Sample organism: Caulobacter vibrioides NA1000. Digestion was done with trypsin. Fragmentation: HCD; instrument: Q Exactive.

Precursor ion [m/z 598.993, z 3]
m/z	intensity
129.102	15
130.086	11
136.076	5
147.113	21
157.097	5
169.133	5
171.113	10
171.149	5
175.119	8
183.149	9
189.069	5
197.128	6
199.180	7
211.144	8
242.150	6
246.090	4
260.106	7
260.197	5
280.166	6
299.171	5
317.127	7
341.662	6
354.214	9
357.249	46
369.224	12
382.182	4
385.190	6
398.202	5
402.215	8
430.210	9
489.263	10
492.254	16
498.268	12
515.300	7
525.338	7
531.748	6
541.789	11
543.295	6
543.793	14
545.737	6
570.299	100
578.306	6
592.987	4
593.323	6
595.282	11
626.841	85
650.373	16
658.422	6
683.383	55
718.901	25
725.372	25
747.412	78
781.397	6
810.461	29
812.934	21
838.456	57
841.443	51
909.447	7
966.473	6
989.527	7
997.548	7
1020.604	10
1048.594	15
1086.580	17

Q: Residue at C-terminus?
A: Arginine, i.e. R.

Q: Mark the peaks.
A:
m/z 175.119: y1 +R
m/z 369.224: y3 +PP
m/z 492.254: y9 2+
m/z 541.789: y10 2+ +V
m/z 570.299: y11 2+ +G
m/z 626.841: y12 2+ +L
m/z 683.383: y13 2+ +L
m/z 718.901: y14 2+ +A
m/z 747.412: y15 2+ +G
m/z 812.934: y16 2+ +M
m/z 841.443: y17 2+ +G
m/z 171.113: b2 +LG
m/z 430.210: b5 +MGA
m/z 543.295: b6 +L
m/z 997.548: b11
m/z 781.397: y7-NH3
m/z 909.447: y8-NH3
m/z 966.473: y9-NH3
m/z 402.215: a5
m/z 515.300: a6
m/z 592.987: precursor-H2O 3+
m/z 129.102: GV-CO internal
m/z 157.097: GV internal
m/z 189.069: GM internal
m/z 242.150: GAL internal
m/z 246.090: GMG internal
m/z 260.106: MGA internal
m/z 317.127: GMGA internal
m/z 593.323: precursor-H2O 3+ iso1

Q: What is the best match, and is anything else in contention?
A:
* LGMGALLGVGQGSERPPR [confident]

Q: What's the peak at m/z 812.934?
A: The ion y16 2+ accounts for m/z 812.934: the last 16 residues (MGALLGVGQGSERPPR), charge 2+.

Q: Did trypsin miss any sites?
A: No site was missed.

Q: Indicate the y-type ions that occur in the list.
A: y1, y3, y9, y10, y11, y12, y13, y14, y15, y16 and y17.

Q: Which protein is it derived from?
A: Probable cytosol aminopeptidase (pepA, A0A0H3C759), residues 255 to 272.